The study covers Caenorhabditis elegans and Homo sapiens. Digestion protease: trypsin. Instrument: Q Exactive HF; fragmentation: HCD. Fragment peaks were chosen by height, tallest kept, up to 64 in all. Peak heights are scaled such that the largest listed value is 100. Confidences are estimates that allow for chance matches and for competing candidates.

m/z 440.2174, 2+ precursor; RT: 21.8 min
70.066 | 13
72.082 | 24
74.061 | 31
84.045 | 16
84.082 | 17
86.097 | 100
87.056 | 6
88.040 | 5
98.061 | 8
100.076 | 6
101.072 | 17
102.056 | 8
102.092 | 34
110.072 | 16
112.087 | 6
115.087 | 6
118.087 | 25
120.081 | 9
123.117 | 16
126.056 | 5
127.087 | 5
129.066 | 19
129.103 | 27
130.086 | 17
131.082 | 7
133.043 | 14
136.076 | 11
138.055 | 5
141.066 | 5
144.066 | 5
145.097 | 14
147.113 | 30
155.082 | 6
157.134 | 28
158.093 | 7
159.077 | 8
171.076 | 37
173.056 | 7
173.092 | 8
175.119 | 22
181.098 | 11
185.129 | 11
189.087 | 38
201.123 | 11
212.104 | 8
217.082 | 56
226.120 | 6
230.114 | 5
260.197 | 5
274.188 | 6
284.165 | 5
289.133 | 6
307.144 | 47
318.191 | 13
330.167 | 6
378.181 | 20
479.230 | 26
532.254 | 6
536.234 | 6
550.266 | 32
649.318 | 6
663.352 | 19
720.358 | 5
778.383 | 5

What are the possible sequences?
TDLATAC[+57.0215]K - 0.99

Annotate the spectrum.
74.061: a1
84.082: Imm-K-NH3
86.097: Imm-L/I
88.040: Imm-D
129.103: y1-H2O
130.086: y1-NH3
133.043: Imm-C(cam)
145.097: internal AT-CO
147.113: y1
155.082: internal AT-H2O
157.134: internal LA-CO
173.092: internal AT
185.129: internal LA
189.087: a2
217.082: b2
289.133: y2-H2O
307.144: y2
330.167: b3
378.181: y3
479.230: y4
532.254: y5-H2O
550.266: y5
663.352: y6
778.383: y7

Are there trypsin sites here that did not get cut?
Zero.

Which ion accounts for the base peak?
You are looking at Imm-L/I at m/z 86.097, which corresponds to the immonium ion of leucine or isoleucine.

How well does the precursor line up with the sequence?
The theoretical value, m/z 440.2157, yields a relative error of +4.0 ppm.

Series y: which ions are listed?
y1, y2, y3, y4, y5, y6 and y7.